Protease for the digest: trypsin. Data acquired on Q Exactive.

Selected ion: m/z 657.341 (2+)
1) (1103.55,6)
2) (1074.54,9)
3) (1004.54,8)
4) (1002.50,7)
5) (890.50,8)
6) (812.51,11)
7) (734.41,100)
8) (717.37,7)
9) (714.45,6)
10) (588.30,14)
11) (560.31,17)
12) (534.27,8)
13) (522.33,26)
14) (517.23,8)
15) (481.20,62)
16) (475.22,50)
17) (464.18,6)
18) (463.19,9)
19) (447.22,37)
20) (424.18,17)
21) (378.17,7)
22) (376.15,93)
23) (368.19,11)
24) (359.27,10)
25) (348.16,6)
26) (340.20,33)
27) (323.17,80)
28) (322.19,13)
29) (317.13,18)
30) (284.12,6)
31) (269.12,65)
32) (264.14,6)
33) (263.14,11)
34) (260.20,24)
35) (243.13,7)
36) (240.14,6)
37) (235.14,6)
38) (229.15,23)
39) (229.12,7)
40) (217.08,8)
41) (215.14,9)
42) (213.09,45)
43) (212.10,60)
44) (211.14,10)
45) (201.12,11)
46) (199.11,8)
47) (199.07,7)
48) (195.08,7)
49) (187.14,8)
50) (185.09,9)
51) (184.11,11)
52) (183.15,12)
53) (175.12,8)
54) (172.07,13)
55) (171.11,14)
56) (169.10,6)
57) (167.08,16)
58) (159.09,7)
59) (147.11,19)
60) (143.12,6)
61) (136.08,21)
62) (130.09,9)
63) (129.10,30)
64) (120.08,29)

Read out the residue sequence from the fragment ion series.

Precursor at m/z 657.341 and 2+, hence neutral mass 1312.667 Da.

The y-ion series, read from the C-terminus, with a start of 19.018 (water plus a proton):
y1 147.11: +128.09 = K
y2 260.20: +113.09 = L/I
y3 359.27: +99.07 = V
y4 522.33: +163.06 = Y
y6 734.41: +212.08 = a mass that would fit D + P
y ion 890.50: +156.09 = a mass that would fit R, or G + V
y ion 1004.54: +114.04 = N
MH+ - last y ion: 309.13 = residues not identified by this step

b series (read from the N-terminus; start 1.007, a proton):
b2 213.09: +212.08 = a mass that would fit D + P
b4 424.18: +211.09 = a mass that would fit N + P
b5 481.20: +57.02 = G

b 213.09 plus y 1004.54 differs from the neutral mass plus two protons by 97.05 = P
b 481.20 plus y 734.41 differs from the neutral mass plus two protons by 99.07 = V

Result: [gap 212.08]PNGV[gap 212.08]YVLK, incomplete where a mass is shown. L = Leu or Ile.

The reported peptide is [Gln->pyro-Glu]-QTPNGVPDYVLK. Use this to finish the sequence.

212.08 = [Gln->pyro-Glu]-QT (calculated 212.080)
212.08 = PD (calculated 212.080)
The whole peptide comes to 1312.666 Da, against 1312.667 measured.

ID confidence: 0.99
Ion assignments: 129.10 (y1-H2O); 130.09 (y1-NH3); 136.08 (imm. Y); 147.11 (y1); 185.09 (a2); 195.08 (b2-H2O); 213.09 (b2); 260.20 (y2); 269.12 (internal-PNG); 359.27 (y3); 368.19 (internal-PNGV); 376.15 (internal-PDY); 424.18 (b4); 463.19 (b5-H2O); 464.18 (b5-NH3); 475.22 (internal-VPDY); 481.20 (b5); 522.33 (y4); 588.30 (internal-PDYVL); 734.41 (y6); 890.50 (y8); 1004.54 (y9)